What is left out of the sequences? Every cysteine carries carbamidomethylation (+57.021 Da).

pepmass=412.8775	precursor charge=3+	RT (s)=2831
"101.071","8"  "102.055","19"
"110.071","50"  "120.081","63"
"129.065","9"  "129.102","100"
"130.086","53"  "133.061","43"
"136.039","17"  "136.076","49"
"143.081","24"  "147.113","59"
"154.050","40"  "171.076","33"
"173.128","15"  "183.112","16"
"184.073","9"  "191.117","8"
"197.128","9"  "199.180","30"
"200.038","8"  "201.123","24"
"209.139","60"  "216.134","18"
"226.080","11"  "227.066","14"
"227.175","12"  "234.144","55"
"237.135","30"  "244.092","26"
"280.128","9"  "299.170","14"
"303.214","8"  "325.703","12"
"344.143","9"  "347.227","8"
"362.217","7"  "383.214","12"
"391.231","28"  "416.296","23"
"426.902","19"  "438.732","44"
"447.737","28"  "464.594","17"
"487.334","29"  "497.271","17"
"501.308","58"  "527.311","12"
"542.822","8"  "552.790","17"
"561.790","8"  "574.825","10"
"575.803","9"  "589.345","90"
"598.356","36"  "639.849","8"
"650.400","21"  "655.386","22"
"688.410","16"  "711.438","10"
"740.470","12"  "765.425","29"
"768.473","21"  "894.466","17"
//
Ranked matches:
1. DQVEDYALRK - 0.99
PTMs: none; Elemental formula: C53H85N15O19; Theoretical neutral mass: 1235.6146 Da; Error: -3.2 ppm; Protein: Methionine synthase (MTR, Q99707); Taxon: Homo sapiens; Precursor neutral mass: 1235.611 Da; Order taken from the database: D1-Q2
Matched peaks: {"y1-H2O": 129.10, "y1": 147.11, "y1-NH3": 130.09, "imm Y": 136.08, "y7-H2O 2+": 438.73, "y4": 487.33, "y6": 765.43, "y7 2+": 447.74, "b2": 244.09, "y3": 416.30, "y5": 650.40, "imm E": 102.06, "y7": 894.47, "y9-NH3 2+": 552.79, "y8 2+": 497.27, "b2-NH3": 227.07, "y6 2+": 383.21, "y5 2+": 325.70, "b2-H2O": 226.08, "internal VED": 344.14, "imm Q": 101.07, "y2": 303.21}

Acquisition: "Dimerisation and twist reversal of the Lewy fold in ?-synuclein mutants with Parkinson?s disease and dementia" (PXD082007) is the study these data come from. Species of origin: Homo sapiens. Sample details: material: brain; extract: sarkosyl-insoluble fraction; clinical group: Parkinson's disease; method: label-free LC-MS/MS, Q Exactive Plus. Enzyme: trypsin. Dissociation method: HCD.